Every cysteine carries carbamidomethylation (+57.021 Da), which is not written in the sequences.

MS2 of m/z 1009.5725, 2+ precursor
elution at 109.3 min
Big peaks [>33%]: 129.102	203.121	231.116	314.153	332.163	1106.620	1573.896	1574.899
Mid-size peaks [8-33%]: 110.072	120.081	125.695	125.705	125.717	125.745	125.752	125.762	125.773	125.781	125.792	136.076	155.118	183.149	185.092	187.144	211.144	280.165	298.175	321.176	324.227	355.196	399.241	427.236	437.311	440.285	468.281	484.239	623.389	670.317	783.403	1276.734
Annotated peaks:
y(3) 321.176
y(4) 484.239
y(5) 670.317
y(6) 783.403
y(9) 1106.620
y(11) 1276.734
y(14) 1573.896
b(2) 231.116
b(3) 332.163
y(1)-18 129.102
b(3)-18 314.153
b(4)-18 427.236
a(2) 203.121
internal LP-28 183.149
internal PS 185.092
internal LP 211.144
internal LPS-18 280.165
internal LPS 298.175
internal IPL 324.227
internal PSIG 355.196
internal IPLL 437.311
internal PSIGI 468.281
internal PLLLW 623.389
Y immonium 136.076
y(14) isotope 1574.899
What it could be: {"VMTLPSIGIPLLLWYSSK": "very high, 99%"}
Formula: C97H156N20O24S | Monoisotopic mass: 2017.1322 Da | Precursor error: -0.9 ppm | Species: Homo sapiens

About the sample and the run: Sample from Homo sapiens. Conditions of this sample: material: Burkitt lymphoma cells; extract: phosphotyrosine enrichment; method: Q Exactive LC-MS/MS. Fragmentation method: HCD.